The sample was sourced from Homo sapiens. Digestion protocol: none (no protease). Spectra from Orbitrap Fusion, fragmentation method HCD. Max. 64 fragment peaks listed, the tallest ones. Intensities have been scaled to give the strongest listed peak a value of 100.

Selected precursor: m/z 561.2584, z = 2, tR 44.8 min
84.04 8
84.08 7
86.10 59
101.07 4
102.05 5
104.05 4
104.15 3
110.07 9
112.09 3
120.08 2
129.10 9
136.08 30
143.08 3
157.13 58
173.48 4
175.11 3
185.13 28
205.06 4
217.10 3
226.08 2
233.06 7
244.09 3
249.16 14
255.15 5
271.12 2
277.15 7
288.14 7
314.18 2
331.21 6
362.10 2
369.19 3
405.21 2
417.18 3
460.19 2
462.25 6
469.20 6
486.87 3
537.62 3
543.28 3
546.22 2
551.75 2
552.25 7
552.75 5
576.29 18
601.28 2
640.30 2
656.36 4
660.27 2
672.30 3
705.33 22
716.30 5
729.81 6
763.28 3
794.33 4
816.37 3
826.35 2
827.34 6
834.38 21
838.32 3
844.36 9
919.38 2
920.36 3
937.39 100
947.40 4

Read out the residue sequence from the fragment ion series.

The 2+ precursor at m/z 561.2584 corresponds to a neutral mass of 1120.502 Da.

y series, read from the C-terminus, starting from water plus a proton (19.018):
y? 175.11: +156.09 = perhaps R, or G + V (order unknown)
y? 331.21: +156.10 = R
y? 462.25: +131.04 = M
y? 576.29: +114.04 = N
y? 705.33: +129.04 = E
y? 834.38: +129.05 = E
y? 937.39: +103.01 = C
Delta mass, final y ion to intact peptide (MH+): 184.12 = perhaps A + L/I (order unknown)

We read the b series from the N-terminus, starting from a proton (1.007):
b2 185.13: +184.12 = perhaps A + L/I (order unknown)
b3 288.14: +103.01 = C
b4 417.18: +129.04 = E
b5 546.22: +129.04 = E
b6 660.27: +114.05 = N
b8 947.40: +287.13 = perhaps M + R, or T + W (order unknown)
Subtract the last b ion from the whole peptide (MH+, less water): 156.10 = perhaps R, or G + V (order unknown)

Partial sequence: <184.12>CEENMR<156.09>.

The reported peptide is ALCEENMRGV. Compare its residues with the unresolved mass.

184.12: AL, 184.121 by calculation
156.09: GV, 156.090 by calculation
The peptide's calculated mass is 1120.501 Da.

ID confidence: 99%
Peak annotations: 84.04 is Imm-E-H2O; 86.10 is Imm-L/I; 102.05 is Imm-E; 104.05 is Imm-M; 112.09 is Imm-R-NH3; 157.13 is a2; 175.11 is y2; 185.13 is b2; 205.06 is int CE-CO; 217.10 is int LC; 226.08 is int EN-H2O; 233.06 is int CE; 244.09 is int EN; 288.14 is b3; 314.18 is y3-NH3; 331.21 is y3; 362.10 is int CEE; 417.18 is b4; 460.19 is y8-H2O^2; 462.25 is y4; 469.20 is y8^2; 546.22 is b5; 552.25 is precursor-H2O^2; 552.75 is precursor-NH3^2; 576.29 is y5; 660.27 is b6; 705.33 is y6; 816.37 is y7-H2O; 834.38 is y7; 919.38 is y8-H2O; 920.36 is y8-NH3; 937.39 is y8; 947.40 is b8